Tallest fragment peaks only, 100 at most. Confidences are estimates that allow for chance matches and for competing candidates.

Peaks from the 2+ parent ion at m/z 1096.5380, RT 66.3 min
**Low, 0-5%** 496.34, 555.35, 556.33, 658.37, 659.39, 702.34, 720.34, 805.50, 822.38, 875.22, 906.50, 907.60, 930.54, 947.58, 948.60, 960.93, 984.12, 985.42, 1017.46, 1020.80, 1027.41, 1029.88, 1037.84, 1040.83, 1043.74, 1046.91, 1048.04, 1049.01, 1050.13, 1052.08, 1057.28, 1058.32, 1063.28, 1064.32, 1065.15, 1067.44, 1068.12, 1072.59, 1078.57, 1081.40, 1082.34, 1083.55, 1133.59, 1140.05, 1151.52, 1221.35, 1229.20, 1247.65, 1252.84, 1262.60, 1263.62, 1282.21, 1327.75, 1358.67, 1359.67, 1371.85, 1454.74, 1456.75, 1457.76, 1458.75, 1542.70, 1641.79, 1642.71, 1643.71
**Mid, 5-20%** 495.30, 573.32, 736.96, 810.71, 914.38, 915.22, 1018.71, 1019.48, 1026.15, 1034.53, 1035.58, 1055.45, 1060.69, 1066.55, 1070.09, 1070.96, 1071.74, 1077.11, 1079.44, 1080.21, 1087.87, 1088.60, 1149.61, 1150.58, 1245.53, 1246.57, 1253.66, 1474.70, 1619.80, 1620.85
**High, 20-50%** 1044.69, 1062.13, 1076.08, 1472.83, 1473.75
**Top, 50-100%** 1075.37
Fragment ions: 495.30: y4, 496.34: y4 13C, 555.35: b5-H2O, 573.32: b5, 658.37: y5, 702.34: b6-H2O, 720.34: b6, 805.50: y6, 906.50: y7, 930.54: b8, 1018.71: y17++, 1034.53: y8, 1149.61: y9, 1150.58: y9 13C, 1245.53: y10-NH3, 1246.57: y10-NH3 13C, 1262.60: y10, 1263.62: y10 13C, 1358.67: y11-NH3, 1454.74: y12-H2O, 1472.83: y12, 1619.80: y13, 1620.85: y13 13C
Sequence: (carb)-LGTEEFPLIDQTFYPNHK - 0.85
Modifications: carbamylation on the N-terminus
Intensity explained: 23%
Bonds covered: 10 of 17
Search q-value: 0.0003
From protein: Synapsin-1 (Syn1, O88935)
Location: 239-256
Species: Mus musculus
Order not shown by the fragments: G2-E5, P7-L8, P15-K18

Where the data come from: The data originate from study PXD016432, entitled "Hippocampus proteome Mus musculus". The sample material stems from Mus musculus. The enzyme used for digestion was trypsin. Peptides were fragmented with CID and the spectra were recorded on Orbitrap Fusion ETD. Fragments were measured at unit resolution, so match them within 0.5 m/z.